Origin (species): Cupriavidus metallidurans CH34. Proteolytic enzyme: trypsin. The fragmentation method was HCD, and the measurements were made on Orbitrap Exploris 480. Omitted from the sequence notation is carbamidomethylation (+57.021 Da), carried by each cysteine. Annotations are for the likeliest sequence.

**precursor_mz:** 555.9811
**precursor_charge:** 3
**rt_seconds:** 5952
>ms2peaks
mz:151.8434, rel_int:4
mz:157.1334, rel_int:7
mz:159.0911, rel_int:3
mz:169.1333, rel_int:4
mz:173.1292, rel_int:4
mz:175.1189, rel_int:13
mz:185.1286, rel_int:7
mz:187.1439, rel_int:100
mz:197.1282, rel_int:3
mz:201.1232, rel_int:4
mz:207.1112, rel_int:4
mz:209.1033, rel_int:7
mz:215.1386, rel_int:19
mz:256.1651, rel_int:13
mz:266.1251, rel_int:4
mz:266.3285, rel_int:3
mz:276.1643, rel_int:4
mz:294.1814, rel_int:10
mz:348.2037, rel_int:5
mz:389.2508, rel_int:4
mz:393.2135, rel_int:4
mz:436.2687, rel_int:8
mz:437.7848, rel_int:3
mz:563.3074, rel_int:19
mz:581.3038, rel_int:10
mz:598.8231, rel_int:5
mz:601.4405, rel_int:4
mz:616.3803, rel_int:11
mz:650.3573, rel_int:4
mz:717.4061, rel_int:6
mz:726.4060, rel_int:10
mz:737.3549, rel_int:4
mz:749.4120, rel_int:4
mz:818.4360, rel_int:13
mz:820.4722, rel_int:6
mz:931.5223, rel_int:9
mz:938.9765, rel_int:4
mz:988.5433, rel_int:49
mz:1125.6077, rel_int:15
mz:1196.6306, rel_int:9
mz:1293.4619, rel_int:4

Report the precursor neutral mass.
The expression (m/z − 1.00728) × 3 evaluates to 1664.921 Da.

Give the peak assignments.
{"187.1439": "a2", "988.5433": "y9", "563.3074": "y10++", "215.1386": "b2", "1125.6077": "y10", "818.4360": "y7", "256.1651": "internal LAA", "175.1189": "y1", "616.3803": "y5", "726.4060": "y14++", "931.5223": "y8", "1196.6306": "y11", "209.1033": "internal AH", "185.1286": "internal LA", "157.1334": "internal LA-CO", "717.4061": "b8-H2O", "598.8231": "y11++", "266.1251": "internal AHG", "389.2508": "y3", "201.1232": "internal LS", "276.1643": "y2", "173.1292": "internal LS-CO", "197.1282": "b2-H2O"}

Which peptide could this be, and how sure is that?
TLAAIAHGLSDNLITR
Chance of being right: 99%

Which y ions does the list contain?
y1, y2, y3, y5, y7, y8, y9, y10, y11 and y14.

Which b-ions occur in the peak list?
b2.

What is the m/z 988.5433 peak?
m/z 988.5433: y9, the last 9 residues (GLSDNLITR), charge 1+.

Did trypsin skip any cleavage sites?
None were missed.